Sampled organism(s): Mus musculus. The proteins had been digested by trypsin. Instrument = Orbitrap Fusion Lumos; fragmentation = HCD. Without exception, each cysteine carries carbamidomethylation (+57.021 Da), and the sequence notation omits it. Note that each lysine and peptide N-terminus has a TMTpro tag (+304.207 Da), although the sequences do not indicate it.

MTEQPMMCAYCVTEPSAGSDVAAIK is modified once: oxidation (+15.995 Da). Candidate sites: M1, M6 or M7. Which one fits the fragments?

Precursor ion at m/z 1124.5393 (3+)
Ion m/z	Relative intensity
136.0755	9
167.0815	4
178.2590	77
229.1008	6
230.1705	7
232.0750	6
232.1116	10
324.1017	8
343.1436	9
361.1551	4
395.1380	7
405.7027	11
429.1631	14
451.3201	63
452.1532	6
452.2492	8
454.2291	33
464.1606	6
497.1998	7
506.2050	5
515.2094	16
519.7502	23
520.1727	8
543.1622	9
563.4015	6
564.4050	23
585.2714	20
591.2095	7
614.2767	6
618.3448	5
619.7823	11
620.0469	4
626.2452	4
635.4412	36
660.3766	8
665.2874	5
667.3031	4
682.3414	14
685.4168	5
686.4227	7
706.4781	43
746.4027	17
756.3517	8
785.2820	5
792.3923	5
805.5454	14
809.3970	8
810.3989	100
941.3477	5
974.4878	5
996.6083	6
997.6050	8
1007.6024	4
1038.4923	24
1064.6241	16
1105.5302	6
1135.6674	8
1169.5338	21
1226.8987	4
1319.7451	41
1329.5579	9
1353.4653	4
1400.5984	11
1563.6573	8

What is seen for b1 at 452.2492, b3 at 682.3414 and b4 at 810.3989 fits M1 and does not fit M6. The fragment evidence, b3 at 682.3414, b4 at 810.3989 and b6 at 1038.4923, agrees with M1 but not with M7. With the modification at M1, the peptide reads M[Oxidation]TEQPMMCAYCVTEPSAGSDVAAIK.

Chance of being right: 0.99
Ion assignments: Y immonium 136.08; PM internal 229.10; CA internal 232.08; YC internal 324.10; CVT-H2O internal 343.14; CVT internal 361.16; CAY internal 395.14; y1 451.32; b1 452.25; PSAGSD internal 515.21; PMMC internal 520.17; y2 564.41; PMMCA internal 591.21; b3-CH4SO 618.34; y3 635.44; y11++ 660.38; b3 682.34; y4 706.48; b4-CH4SO 746.40; b4-H2O 792.39; y5 805.55; b4 810.40; b6-CH4SO 974.49; y7 1007.60; b6 1038.49; y8 1064.62; b7-CH4SO 1105.53; y9 1135.67; b7 1169.53; y11 1319.75; b8 1329.56; b9 1400.60; b10 1563.66